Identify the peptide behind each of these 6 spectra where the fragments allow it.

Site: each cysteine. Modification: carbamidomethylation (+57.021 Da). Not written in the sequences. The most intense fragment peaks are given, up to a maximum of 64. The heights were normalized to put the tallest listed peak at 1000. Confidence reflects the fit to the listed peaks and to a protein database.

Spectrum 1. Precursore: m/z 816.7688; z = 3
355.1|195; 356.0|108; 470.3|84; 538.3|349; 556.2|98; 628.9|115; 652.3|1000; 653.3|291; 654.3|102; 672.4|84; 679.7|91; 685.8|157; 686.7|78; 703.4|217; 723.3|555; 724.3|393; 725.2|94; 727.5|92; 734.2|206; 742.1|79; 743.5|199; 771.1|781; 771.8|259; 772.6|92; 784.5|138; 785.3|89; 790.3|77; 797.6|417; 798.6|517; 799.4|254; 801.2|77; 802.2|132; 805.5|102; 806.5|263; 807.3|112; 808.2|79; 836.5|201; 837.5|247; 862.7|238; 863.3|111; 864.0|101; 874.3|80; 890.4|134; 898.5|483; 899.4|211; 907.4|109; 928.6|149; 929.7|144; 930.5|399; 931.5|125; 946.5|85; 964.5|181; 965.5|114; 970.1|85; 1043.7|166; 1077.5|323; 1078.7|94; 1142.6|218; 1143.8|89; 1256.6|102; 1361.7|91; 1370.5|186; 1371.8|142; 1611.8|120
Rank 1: SGLSQQTLLDVLDLGAIANPM[+15.9949]FK picked at isotope +1
Certainty: 90%
Chemical formula: C108H179N27O35S
Peak identities:
355.1|195 (?); 356.0|108 (?); 470.3|84 (?); 538.3|349 (y4); 556.2|98 (?); 628.9|115 (?); 652.3|1000 (y5); 653.3|291 (?); 654.3|102 (?); 672.4|84 (?); 679.7|91 (?); 685.8|157 (b13^2+); 686.7|78 (?); 703.4|217 (?); 723.3|555 (y6); 724.3|393 (?); 725.2|94 (?); 727.5|92 (?); 734.2|206 (?); 742.1|79 (?); 743.5|199 (?); 771.1|781 (b15^2+); 771.8|259 (?); 772.6|92 (?); 784.5|138 (?); 785.3|89 (?); 790.3|77 (?); 797.6|417 (b16-18^2+); 798.6|517 (?); 799.4|254 (?); 801.2|77 (?); 802.2|132 (?); 805.5|102 (?); 806.5|263 (b16^2+); 807.3|112 (?); 808.2|79 (?); 836.5|201 (y7); 837.5|247 (?); 862.7|238 (?); 863.3|111 (?); 864.0|101 (?); 874.3|80 (?); 890.4|134 (?); 898.5|483 (b18^2+); 899.4|211 (?); 907.4|109 (y8); 928.6|149 (b9); 929.7|144 (?); 930.5|399 (?); 931.5|125 (?); 946.5|85 (b19-18^2+ or y9-18); 964.5|181 (y9); 965.5|114 (y9 isotope); 970.1|85 (?); 1043.7|166 (?); 1077.5|323 (y10 or b21^2+); 1078.7|94 (?); 1142.6|218 (b11); 1143.8|89 (b11 isotope); 1256.6|102 (?); 1361.7|91 (?); 1370.5|186 (?); 1371.8|142 (?); 1611.8|120 (b16)

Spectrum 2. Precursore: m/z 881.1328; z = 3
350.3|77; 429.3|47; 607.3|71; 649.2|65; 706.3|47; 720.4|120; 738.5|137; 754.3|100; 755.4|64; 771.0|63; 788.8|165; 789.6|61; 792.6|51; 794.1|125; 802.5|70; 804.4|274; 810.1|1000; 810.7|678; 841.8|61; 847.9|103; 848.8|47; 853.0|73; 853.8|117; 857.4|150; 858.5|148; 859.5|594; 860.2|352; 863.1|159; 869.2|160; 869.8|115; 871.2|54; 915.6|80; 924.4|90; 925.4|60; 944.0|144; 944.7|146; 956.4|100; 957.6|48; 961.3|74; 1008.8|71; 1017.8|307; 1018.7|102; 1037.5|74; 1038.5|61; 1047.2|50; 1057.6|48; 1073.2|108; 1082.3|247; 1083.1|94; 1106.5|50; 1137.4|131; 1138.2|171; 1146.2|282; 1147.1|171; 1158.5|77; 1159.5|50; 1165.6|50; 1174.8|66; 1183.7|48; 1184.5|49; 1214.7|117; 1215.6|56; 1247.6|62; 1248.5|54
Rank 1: VIHQEFGILQGLM[+15.9949]TTVHATTATQK picked at isotope +1
Certainty: 99%
Chemical formula: C116H190N32O36S
Peak identities:
350.3|77 (b3); 429.3|47 (?); 607.3|71 (b5); 649.2|65 (y6); 706.3|47 (?); 720.4|120 (y7); 738.5|137 (y14^2+); 754.3|100 (b6); 755.4|64 (?); 771.0|63 (?); 788.8|165 (?); 789.6|61 (?); 792.6|51 (b14^2+); 794.1|125 (?); 802.5|70 (y15^2+); 804.4|274 (?); 810.1|1000 (y22^3+); 810.7|678 (?); 841.8|61 (?); 847.9|103 (y23^3+); 848.8|47 (?); 853.0|73 (?); 853.8|117 (?); 857.4|150 (y8); 858.5|148 (?); 859.5|594 (?); 860.2|352 (?); 863.1|159 (?); 869.2|160 (?); 869.8|115 (?); 871.2|54 (?); 915.6|80 (y17^2+); 924.4|90 (b8); 925.4|60 (b8 isotope); 944.0|144 (y18^2+); 944.7|146 (?); 956.4|100 (y9); 957.6|48 (y9 isotope); 961.3|74 (?); 1008.8|71 (?); 1017.8|307 (y19^2+); 1018.7|102 (?); 1037.5|74 (b9); 1038.5|61 (b9 isotope); 1047.2|50 (b19^2+); 1057.6|48 (y10); 1073.2|108 (y20-18^2+); 1082.3|247 (y20^2+); 1083.1|94 (?); 1106.5|50 (?); 1137.4|131 (?); 1138.2|171 (?); 1146.2|282 (y21^2+); 1147.1|171 (?); 1158.5|77 (y11); 1159.5|50 (y11 isotope); 1165.6|50 (b10); 1174.8|66 (?); 1183.7|48 (b22^2+); 1184.5|49 (?); 1214.7|117 (y22^2+); 1215.6|56 (?); 1247.6|62 (b23^2+); 1248.5|54 (?)

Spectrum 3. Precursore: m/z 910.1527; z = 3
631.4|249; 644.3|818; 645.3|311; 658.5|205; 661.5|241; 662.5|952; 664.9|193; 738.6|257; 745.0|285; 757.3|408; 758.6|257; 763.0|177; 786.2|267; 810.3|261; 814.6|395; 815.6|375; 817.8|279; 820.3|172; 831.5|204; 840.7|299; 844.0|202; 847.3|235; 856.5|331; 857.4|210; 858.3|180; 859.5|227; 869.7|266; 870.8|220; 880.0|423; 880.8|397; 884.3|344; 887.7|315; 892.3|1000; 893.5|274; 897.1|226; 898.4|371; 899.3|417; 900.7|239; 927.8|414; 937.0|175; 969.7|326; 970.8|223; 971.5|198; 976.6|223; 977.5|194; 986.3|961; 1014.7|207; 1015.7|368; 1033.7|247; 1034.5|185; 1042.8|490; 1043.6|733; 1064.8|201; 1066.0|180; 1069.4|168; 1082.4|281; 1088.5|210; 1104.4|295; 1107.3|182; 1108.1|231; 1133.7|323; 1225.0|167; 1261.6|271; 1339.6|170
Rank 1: KGEDVWDNVVVGTPYVIVLPDGSLR picked at isotope +1
Certainty: 90%
Chemical formula: C124H195N31O38
Peak identities:
631.4|249 (?); 644.3|818 (y6); 645.3|311 (y6 isotope); 658.5|205 (?); 661.5|241 (?); 662.5|952 (?); 664.9|193 (y12^2+); 738.6|257 (?); 745.0|285 (?); 757.3|408 (y7); 758.6|257 (?); 763.0|177 (?); 786.2|267 (?); 810.3|261 (?); 814.6|395 (?); 815.6|375 (?); 817.8|279 (?); 820.3|172 (?); 831.5|204 (?); 840.7|299 (?); 844.0|202 (?); 847.3|235 (?); 856.5|331 (y8); 857.4|210 (y8 isotope); 858.3|180 (?); 859.5|227 (?); 869.7|266 (?); 870.8|220 (?); 880.0|423 (b16^2+); 880.8|397 (?); 884.3|344 (?); 887.7|315 (?); 892.3|1000 (?); 893.5|274 (?); 897.1|226 (?); 898.4|371 (?); 899.3|417 (?); 900.7|239 (?); 927.8|414 (?); 937.0|175 (?); 969.7|326 (y9); 970.8|223 (y9 isotope); 971.5|198 (?); 976.6|223 (?); 977.5|194 (?); 986.3|961 (b18^2+); 1014.7|207 (?); 1015.7|368 (?); 1033.7|247 (b19-18^2+); 1034.5|185 (?); 1042.8|490 (b19^2+); 1043.6|733 (b9); 1064.8|201 (?); 1066.0|180 (?); 1069.4|168 (?); 1082.4|281 (?); 1088.5|210 (?); 1104.4|295 (?); 1107.3|182 (?); 1108.1|231 (?); 1133.7|323 (?); 1225.0|167 (?); 1261.6|271 (?); 1339.6|170 (?)

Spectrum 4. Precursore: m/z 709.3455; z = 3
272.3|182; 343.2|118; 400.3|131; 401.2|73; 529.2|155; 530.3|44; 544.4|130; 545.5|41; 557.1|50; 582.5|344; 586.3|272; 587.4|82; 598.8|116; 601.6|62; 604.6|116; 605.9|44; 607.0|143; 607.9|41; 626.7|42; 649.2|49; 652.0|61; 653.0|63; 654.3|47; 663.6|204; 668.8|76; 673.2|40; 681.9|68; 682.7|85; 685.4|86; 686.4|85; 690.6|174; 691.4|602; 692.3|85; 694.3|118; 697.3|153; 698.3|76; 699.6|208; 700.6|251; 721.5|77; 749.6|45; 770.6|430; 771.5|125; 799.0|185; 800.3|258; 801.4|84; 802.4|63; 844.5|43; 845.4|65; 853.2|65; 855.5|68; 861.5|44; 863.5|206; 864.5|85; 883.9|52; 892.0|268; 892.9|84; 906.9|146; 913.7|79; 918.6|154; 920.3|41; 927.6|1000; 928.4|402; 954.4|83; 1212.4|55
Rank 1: HPAADSLYVEEIDVGEGAPR picked at isotope +1
Certainty: 99%
Chemical formula: C92H141N25O33
Peak identities:
272.3|182 (y2); 343.2|118 (y3); 400.3|131 (y4); 401.2|73 (?); 529.2|155 (y5); 530.3|44 (y5 isotope); 544.4|130 (?); 545.5|41 (?); 557.1|50 (?); 582.5|344 (?); 586.3|272 (y6); 587.4|82 (y6 isotope); 598.8|116 (?); 601.6|62 (?); 604.6|116 (?); 605.9|44 (?); 607.0|143 (b11^2+); 607.9|41 (?); 626.7|42 (?); 649.2|49 (?); 652.0|61 (?); 653.0|63 (?); 654.3|47 (b12-18^2+); 663.6|204 (b12^2+); 668.8|76 (?); 673.2|40 (?); 681.9|68 (?); 682.7|85 (?); 685.4|86 (y7); 686.4|85 (?); 690.6|174 (?); 691.4|602 (?); 692.3|85 (?); 694.3|118 (?); 697.3|153 (?); 698.3|76 (?); 699.6|208 (?); 700.6|251 (?); 721.5|77 (?); 749.6|45 (?); 770.6|430 (b14^2+); 771.5|125 (?); 799.0|185 (b15^2+); 800.3|258 (y8); 801.4|84 (y8 isotope); 802.4|63 (?); 844.5|43 (?); 845.4|65 (?); 853.2|65 (?); 855.5|68 (?); 861.5|44 (?); 863.5|206 (b16^2+); 864.5|85 (?); 883.9|52 (?); 892.0|268 (b17^2+); 892.9|84 (?); 906.9|146 (?); 913.7|79 (?); 918.6|154 (b18-18^2+); 920.3|41 (?); 927.6|1000 (b18^2+); 928.4|402 (?); 954.4|83 (b9); 1212.4|55 (b11)

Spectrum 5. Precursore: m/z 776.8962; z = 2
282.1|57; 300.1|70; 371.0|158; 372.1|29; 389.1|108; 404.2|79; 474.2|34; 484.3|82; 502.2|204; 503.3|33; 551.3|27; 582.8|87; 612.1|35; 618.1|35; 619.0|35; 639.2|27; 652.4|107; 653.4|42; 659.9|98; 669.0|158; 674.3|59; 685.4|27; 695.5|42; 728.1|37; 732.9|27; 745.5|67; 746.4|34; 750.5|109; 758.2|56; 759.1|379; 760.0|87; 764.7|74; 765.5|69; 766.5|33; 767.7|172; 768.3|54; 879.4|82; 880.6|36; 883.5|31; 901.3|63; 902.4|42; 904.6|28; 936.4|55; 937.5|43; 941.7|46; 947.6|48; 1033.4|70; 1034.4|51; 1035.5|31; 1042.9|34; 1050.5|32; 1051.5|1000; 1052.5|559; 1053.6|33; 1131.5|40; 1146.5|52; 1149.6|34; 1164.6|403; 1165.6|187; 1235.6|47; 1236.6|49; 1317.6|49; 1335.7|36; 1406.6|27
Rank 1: DTTALN[+0.9840]GNITFSVAK
Certainty: 90%
Chemical formula: C67H109N17O25
Peak identities:
282.1|57 (?); 300.1|70 (b3-18); 371.0|158 (b4-18); 372.1|29 (?); 389.1|108 (b4); 404.2|79 (y4); 474.2|34 (a5); 484.3|82 (b5-18); 502.2|204 (b5); 503.3|33 (b5 isotope); 551.3|27 (y5); 582.8|87 (y11^2+); 612.1|35 (?); 618.1|35 (?); 619.0|35 (?); 639.2|27 (?); 652.4|107 (y6); 653.4|42 (y6 isotope); 659.9|98 (y13-18^2+); 669.0|158 (y13^2+); 674.3|59 (b7); 685.4|27 (?); 695.5|42 (?); 728.1|37 (?); 732.9|27 (?); 745.5|67 (?); 746.4|34 (?); 750.5|109 (?); 758.2|56 (?); 759.1|379 (?); 760.0|87 (?); 764.7|74 (?); 765.5|69 (?); 766.5|33 (?); 767.7|172 (precursor-18^2+); 768.3|54 (?); 879.4|82 (y8); 880.6|36 (y8 isotope); 883.5|31 (b9-18); 901.3|63 (b9); 902.4|42 (b9 isotope); 904.6|28 (?); 936.4|55 (y9); 937.5|43 (?); 941.7|46 (?); 947.6|48 (?); 1033.4|70 (?); 1034.4|51 (?); 1035.5|31 (?); 1042.9|34 (?); 1050.5|32 (?); 1051.5|1000 (y10); 1052.5|559 (y10 isotope); 1053.6|33 (?); 1131.5|40 (b11-18); 1146.5|52 (y11-18); 1149.6|34 (b11); 1164.6|403 (y11); 1165.6|187 (y11 isotope); 1235.6|47 (y12); 1236.6|49 (b12); 1317.6|49 (b13-18); 1335.7|36 (b13); 1406.6|27 (b14)

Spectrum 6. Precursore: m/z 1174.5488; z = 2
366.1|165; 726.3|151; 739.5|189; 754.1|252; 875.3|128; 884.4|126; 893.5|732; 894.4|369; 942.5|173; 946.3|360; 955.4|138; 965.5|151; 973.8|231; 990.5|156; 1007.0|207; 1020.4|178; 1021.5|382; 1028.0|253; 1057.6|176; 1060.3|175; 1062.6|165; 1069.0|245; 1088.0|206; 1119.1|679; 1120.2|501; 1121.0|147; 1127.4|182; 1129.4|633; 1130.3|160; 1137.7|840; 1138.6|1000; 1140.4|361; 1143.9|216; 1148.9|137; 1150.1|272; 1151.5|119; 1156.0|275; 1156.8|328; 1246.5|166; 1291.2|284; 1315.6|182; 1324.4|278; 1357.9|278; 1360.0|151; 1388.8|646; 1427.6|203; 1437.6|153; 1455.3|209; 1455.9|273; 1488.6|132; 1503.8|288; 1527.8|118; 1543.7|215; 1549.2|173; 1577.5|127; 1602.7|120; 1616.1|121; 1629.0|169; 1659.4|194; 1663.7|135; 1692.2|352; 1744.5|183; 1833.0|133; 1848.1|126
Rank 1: DTSVLGESGGGPPEATPGTSQFEK
Certainty: 75%
Competing matches: other, 25%
Peak identities:
366.1|165 (?); 726.3|151 (?); 739.5|189 (y6); 754.1|252 (?); 875.3|128 (?); 884.4|126 (?); 893.5|732 (y8); 894.4|369 (y8 isotope); 942.5|173 (b11-18); 946.3|360 (?); 955.4|138 (?); 965.5|151 (?); 973.8|231 (y20^2+); 990.5|156 (?); 1007.0|207 (?); 1020.4|178 (?); 1021.5|382 (?); 1028.0|253 (?); 1057.6|176 (b12); 1060.3|175 (?); 1062.6|165 (?); 1069.0|245 (?); 1088.0|206 (?); 1119.1|679 (?); 1120.2|501 (?); 1121.0|147 (?); 1127.4|182 (?); 1129.4|633 (?); 1130.3|160 (?); 1137.7|840 (?); 1138.6|1000 (?); 1140.4|361 (?); 1143.9|216 (?); 1148.9|137 (?); 1150.1|272 (?); 1151.5|119 (?); 1156.0|275 (?); 1156.8|328 (?); 1246.5|166 (?); 1291.2|284 (?); 1315.6|182 (?); 1324.4|278 (?); 1357.9|278 (?); 1360.0|151 (?); 1388.8|646 (y13); 1427.6|203 (y14-18 or a16); 1437.6|153 (b16-18); 1455.3|209 (?); 1455.9|273 (b16); 1488.6|132 (?); 1503.8|288 (?); 1527.8|118 (?); 1543.7|215 (?); 1549.2|173 (?); 1577.5|127 (?); 1602.7|120 (?); 1616.1|121 (?); 1629.0|169 (?); 1659.4|194 (?); 1663.7|135 (?); 1692.2|352 (?); 1744.5|183 (?); 1833.0|133 (y19); 1848.1|126 (?)

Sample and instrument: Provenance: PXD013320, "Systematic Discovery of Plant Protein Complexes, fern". This sample is of Ceratopteris richardii origin. Digest: trypsin. Acquisition was done on Orbitrap Fusion. MS2 resolution: low (0.5 m/z tolerance).